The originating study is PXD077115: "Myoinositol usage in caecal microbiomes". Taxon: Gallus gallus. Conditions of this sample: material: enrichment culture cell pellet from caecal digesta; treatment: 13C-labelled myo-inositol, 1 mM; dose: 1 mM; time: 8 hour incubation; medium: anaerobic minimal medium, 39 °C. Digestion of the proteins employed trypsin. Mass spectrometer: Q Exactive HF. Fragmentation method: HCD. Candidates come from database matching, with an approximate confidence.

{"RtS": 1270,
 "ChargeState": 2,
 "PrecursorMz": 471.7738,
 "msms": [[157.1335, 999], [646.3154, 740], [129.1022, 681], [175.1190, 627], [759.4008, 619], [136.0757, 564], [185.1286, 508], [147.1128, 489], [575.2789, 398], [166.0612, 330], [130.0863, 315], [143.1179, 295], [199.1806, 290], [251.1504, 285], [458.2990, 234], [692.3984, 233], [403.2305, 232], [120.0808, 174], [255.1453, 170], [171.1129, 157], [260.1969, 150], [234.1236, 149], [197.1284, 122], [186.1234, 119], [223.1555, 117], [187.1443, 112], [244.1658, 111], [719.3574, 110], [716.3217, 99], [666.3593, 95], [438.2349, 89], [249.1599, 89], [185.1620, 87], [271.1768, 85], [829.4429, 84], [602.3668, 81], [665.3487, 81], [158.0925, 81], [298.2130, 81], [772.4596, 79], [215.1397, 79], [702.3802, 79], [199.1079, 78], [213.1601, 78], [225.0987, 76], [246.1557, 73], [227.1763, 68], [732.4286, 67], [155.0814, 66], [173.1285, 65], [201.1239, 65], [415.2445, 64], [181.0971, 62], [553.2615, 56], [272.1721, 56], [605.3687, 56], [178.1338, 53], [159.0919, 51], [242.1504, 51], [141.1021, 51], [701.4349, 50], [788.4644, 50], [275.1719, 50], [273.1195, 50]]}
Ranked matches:
  IHSFPTLK (high, 99%)
Theoretical neutral mass: 941.5335 Da
Mass error: -0.4 ppm
Observed mass: 941.533 Da
Peak assignments: 120.0808 -> imm F, 129.1022 -> y1-H2O, 130.0863 -> y1-NH3, 147.1128 -> y1, 223.1555 -> a2, 234.1236 -> b4-H2O++, 251.1504 -> b2, 260.1969 -> y2, 458.2990 -> y4, 605.3687 -> y5, 692.3984 -> y6